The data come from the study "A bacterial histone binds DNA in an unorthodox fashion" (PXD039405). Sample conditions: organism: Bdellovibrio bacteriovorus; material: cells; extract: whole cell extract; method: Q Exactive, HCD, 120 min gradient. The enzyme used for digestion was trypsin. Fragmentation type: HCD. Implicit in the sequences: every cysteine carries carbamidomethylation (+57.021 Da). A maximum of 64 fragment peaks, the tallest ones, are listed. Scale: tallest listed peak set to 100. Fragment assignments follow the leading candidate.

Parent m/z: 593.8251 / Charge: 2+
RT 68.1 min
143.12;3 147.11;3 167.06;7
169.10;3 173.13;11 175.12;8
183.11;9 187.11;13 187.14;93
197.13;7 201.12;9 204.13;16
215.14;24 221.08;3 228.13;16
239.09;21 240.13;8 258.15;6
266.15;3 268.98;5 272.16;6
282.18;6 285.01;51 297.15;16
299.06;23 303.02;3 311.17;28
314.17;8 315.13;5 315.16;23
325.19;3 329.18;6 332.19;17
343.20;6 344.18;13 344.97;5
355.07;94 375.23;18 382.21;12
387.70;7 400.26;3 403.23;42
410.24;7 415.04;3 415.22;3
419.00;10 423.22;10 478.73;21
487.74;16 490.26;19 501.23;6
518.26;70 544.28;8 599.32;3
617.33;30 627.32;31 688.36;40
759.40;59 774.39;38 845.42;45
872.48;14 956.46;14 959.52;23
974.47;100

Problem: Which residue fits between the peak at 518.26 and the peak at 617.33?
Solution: Peak-to-peak difference 99.07; matches valine (V), residue mass 99.07.

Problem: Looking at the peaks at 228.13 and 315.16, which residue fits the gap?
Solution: The two peaks differ by 87.03; this matches serine (S), residue mass 87.03.

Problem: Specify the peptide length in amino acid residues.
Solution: A total of 13 residues.

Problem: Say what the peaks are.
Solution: 147.11 is y1, 187.11 is y2-NH3, 204.13 is y2, 228.13 is b3, 240.13 is int AVS-H2O, 258.15 is int AVS, 272.16 is int SLA, 297.15 is b4-H2O, 315.13 is int N[Deamidated]AQ, 315.16 is b4, 332.19 is y3, 343.20 is int SLAA, 403.23 is y4, 410.24 is b5-H2O, 501.23 is y5-NH3, 518.26 is y5, 617.33 is y6, 688.36 is y7, 759.40 is y8, 872.48 is y9, 959.52 is y10

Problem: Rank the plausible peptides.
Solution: GAVSLAAVN[Deamidated]AQGK
Chance of being right: 99%

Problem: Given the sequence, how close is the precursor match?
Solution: Compared with the calculated m/z (593.8250), the error amounts to +0.2 ppm.

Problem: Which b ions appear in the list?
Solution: b3 and b4.

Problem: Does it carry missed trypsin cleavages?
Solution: None present.

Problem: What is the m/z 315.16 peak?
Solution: m/z 315.16 is labelled b4, which refers to the first 4 residues (GAVS), charge 1+.